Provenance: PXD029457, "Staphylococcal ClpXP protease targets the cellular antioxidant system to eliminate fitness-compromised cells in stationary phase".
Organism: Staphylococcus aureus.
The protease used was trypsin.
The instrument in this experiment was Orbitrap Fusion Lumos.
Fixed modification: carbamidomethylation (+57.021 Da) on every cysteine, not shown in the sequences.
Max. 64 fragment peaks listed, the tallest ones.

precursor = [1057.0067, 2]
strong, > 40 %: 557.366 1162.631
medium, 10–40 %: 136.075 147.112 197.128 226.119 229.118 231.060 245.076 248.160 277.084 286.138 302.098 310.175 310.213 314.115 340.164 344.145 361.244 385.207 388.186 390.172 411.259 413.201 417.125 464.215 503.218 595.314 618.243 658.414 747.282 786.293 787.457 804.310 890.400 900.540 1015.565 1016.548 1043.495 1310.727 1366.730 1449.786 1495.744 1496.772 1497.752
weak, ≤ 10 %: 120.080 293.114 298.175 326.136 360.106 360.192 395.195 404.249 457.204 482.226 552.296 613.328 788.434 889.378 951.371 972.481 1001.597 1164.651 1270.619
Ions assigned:
  147.112 y1 +K
  248.160 y2 +T
  361.244 y3 +L
  557.366 y5 +PV
  658.414 y6 +T
  787.457 y7 +E
  900.540 y8 +I
  1015.565 y9 +D
  1162.631 y10 +F
  1366.730 y12 +GF
  388.186 b3 +[Gln->pyro-Glu]-QYL
  503.218 b4 +D
  618.243 b5 +D
  747.282 b6 +E
  804.310 b7 +G
  951.371 b8 +F
  786.293 b7-18
  360.192 a3
  197.128 PV internal
  229.118 LD internal
  231.060 DD internal
  245.076 DE internal
  298.175 TPV internal
  302.098 DEG internal
  310.213 PVL internal
  344.145 LDD internal
  360.106 DDE internal
  411.259 TPVL internal
  417.125 DDEG internal
  120.080 imm(F)
  136.075 imm(Y)
Candidate: [Gln->pyro-Glu]-QYLDDEGFFDIETPVLTK
Match probability: 99%
Modified residues: cyclisation to pyroglutamate on the N-terminus
Calculated monoisotopic mass: 2111.9939 Da
Mass error: +2.3 ppm
Explained intensity: 65%
Bonds covered: 14 of 17
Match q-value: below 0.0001
Protein match: Aspartate--tRNA ligase (aspS, P67014)
Residues: 156-173
Protein's organism: Staphylococcus aureus
Measured neutral mass: 2111.999 Da